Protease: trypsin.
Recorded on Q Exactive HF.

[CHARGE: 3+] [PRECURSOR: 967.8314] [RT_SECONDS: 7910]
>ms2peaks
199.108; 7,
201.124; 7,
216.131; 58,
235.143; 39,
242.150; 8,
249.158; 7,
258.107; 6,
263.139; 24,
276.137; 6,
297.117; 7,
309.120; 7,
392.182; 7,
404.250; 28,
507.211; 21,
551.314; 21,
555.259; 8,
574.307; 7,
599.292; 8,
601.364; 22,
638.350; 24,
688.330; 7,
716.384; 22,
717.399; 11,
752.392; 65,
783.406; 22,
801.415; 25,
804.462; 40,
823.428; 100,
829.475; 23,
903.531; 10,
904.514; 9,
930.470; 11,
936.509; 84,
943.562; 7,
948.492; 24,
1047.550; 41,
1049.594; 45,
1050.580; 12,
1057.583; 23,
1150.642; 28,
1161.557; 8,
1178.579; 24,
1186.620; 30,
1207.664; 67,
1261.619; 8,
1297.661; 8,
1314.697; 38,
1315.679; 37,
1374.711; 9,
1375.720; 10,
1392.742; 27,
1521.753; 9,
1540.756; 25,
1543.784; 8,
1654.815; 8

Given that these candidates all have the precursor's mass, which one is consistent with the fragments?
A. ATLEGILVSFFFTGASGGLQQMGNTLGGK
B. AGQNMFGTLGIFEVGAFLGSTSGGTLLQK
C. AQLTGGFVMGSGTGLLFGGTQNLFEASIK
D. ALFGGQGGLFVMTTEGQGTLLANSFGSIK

Answer: D

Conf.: 0.99
Assigned peaks:
- internal SI, 201.124
- y_4, 404.250
- y_5, 551.314
- y_6, 638.350
- b_8, 688.330
- y_7, 752.392
- b_9-H2O, 783.406
- b_9, 801.415
- y_8, 823.428
- b_10-H2O, 930.470
- y_9, 936.509
- b_10, 948.492
- b_11, 1047.550
- y_10, 1049.594
- y_11, 1150.642
- b_12-NH3, 1161.557
- y_12, 1207.664
- y_14-NH3, 1375.720
- y_14, 1392.742